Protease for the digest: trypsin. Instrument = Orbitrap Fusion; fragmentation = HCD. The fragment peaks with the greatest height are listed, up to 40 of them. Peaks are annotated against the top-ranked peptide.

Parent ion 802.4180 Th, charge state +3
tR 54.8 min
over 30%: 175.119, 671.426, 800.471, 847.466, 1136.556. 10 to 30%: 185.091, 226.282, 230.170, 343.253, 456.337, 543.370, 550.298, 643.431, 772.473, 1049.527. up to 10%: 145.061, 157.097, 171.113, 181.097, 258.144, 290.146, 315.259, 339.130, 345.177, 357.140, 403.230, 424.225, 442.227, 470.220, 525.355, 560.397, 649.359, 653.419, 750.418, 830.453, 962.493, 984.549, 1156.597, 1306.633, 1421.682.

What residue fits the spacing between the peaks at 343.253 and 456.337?
Peak-to-peak difference 113.084; matches leucine or isoleucine (L/I), residue mass 113.084.

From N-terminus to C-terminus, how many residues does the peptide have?
A total of 20 residues.

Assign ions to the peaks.
847.47  y7
800.47  b5
175.12  y1
671.43  b4
1136.56  y10
343.25  b1
456.34  b2
543.37  b3
772.47  a5
550.30  y4
230.17  cleaved tag
1049.53  y9
643.43  a4
185.09  int. PS
357.14  int. PSN[+0.9840]G
525.36  b3-H2O
157.10  int. PS-CO
653.42  b4-H2O
649.36  y5
315.26  a1
750.42  y6
1156.60  b9
984.55  b7
403.23  y3
290.15  y2
962.49  y8
345.18  int. GISS
171.11  int. GI
258.14  int. GIS
1421.68  y13
470.22  int. PSN[+0.9840]GI

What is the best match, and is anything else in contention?
[+229.1629]-LLSQEPSN[+0.9840]GISSDPTVFLDR
Assignment confidence: 0.95

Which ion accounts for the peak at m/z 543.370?
m/z: 543.370 | Ion: b3 | Description: the first 3 residues (LLS), charge 1+

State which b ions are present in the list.
b1, b2, b3, b4, b5, b7 and b9.